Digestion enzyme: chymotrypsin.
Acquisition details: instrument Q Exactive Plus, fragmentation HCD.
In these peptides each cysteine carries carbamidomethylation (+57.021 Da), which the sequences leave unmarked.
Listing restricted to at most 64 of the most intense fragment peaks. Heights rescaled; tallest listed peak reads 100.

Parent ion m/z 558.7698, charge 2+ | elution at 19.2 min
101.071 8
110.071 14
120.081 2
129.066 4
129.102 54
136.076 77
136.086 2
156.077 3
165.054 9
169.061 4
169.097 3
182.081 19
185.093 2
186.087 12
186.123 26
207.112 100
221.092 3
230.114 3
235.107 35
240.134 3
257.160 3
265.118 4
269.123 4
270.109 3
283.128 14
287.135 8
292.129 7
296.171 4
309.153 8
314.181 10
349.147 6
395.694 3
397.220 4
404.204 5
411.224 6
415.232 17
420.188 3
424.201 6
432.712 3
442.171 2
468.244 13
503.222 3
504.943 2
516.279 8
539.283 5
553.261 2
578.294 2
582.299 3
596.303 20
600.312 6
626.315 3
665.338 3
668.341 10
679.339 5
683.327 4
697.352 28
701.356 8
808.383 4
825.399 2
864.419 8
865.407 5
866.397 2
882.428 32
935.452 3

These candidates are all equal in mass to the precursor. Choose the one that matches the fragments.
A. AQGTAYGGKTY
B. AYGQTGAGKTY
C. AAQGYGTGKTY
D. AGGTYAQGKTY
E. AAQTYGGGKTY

Option B.

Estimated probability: 99%
Ions assigned: imm. Q = 101.071 | int. GA = 129.066 | imm. Y = 136.076 | y_1 = 182.081 | int. GQ = 186.087 | int. GK = 186.123 | a_2 = 207.112 | int. YG = 221.092 | int. QT = 230.114 | b_2 = 235.107 | int. AGK = 257.160 | y_2-H2O = 265.118 | int. GQT-H2O = 269.123 | y_2 = 283.128 | int. GQT = 287.135 | b_3 = 292.129 | int. GAGK = 314.181 | y_8-H2O^2 = 404.204 | y_3 = 411.224 | b_4 = 420.188 | y_9-H2O^2 = 432.712 | y_4 = 468.244 | b_5-H2O = 503.222 | y_5 = 539.283 | y_6-H2O = 578.294 | y_6 = 596.303 | y_7-H2O = 679.339 | y_7 = 697.352 | y_8-NH3 = 808.383 | y_9-H2O = 864.419 | y_9-NH3 = 865.407 | y_9 = 882.428 | b_10 = 935.452